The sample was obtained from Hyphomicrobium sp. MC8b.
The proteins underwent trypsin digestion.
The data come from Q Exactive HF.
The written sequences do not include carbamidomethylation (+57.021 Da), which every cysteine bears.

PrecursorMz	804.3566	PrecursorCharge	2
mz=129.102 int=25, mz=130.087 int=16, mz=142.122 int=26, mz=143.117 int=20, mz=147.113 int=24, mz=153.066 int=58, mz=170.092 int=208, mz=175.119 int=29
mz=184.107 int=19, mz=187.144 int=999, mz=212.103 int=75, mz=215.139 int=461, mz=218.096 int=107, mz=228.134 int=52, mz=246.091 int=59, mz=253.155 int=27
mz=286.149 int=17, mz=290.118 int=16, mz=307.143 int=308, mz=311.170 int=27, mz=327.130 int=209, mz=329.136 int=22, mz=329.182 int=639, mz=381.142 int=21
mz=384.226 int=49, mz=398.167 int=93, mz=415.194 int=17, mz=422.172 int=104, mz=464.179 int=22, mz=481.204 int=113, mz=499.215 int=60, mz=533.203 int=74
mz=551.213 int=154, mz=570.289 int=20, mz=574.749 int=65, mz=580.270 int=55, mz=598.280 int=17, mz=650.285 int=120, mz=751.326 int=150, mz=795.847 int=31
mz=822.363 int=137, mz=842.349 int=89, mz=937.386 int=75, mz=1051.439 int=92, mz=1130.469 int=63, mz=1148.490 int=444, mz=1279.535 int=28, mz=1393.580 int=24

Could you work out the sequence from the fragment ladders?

For the precursor at m/z 804.3566 in charge state 2+, the neutral mass is 1606.699 Da.

y series from the C-terminal end, starting value H2O + H+ (19.018):
y1 147.113: +128.095 = K
y2 307.143: +160.030 = C(+57.02)
y3 422.172: +115.029 = D
y4 551.213: +129.041 = E
y5 650.285: +99.072 = V
y6 751.326: +101.041 = T
y7 822.363: +71.037 = A
y8 937.386: +115.023 = D
y9 1051.439: +114.053 = N
y10 1148.490: +97.051 = P
y11 1279.535: +131.045 = M
y12 1393.580: +114.045 = N
End of the y ladder to MH+: 214.13 = a gap (could be L/I + T, in either order)

b series, read from the N-terminus, starting from a proton (1.007):
b2 215.139: +214.132 = a gap (could be L/I + T, in either order)
b3 329.182: +114.043 = N

Together the steps give <gap 214.132>NMPNDATVEDCK, with each open stretch written as its mass.

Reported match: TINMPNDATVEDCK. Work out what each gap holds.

- TI: calculated 214.132, observed 214.132
Calculated mass 1606.697 Da; observed 1606.699 Da.

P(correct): 99%
Marked peaks:
mz,ion
147.113,y1 +K
307.143,y2 +C
422.172,y3 +D
551.213,y4 +E
650.285,y5 +V
751.326,y6 +T
822.363,y7 +A
937.386,y8 +D
1051.439,y9 +N
1148.490,y10 +P
574.749,y10^2
1279.535,y11 +M
1393.580,y12 +N
215.139,b2 +TI
329.182,b3 +N
129.102,y1-H2O
130.087,y1-NH3
290.118,y2-NH3
533.203,y4-H2O
1130.469,y10-H2O
311.170,b3-H2O
187.144,a2
795.847,parent-NH3^2
184.107,int(PN-CO)
212.103,int(PN)
218.096,int(NM-CO)
228.134,int(IN)
246.091,int(NM)
327.130,int(PND)
398.167,int(PNDA)
499.215,int(PNDAT)
598.280,int(PNDATV)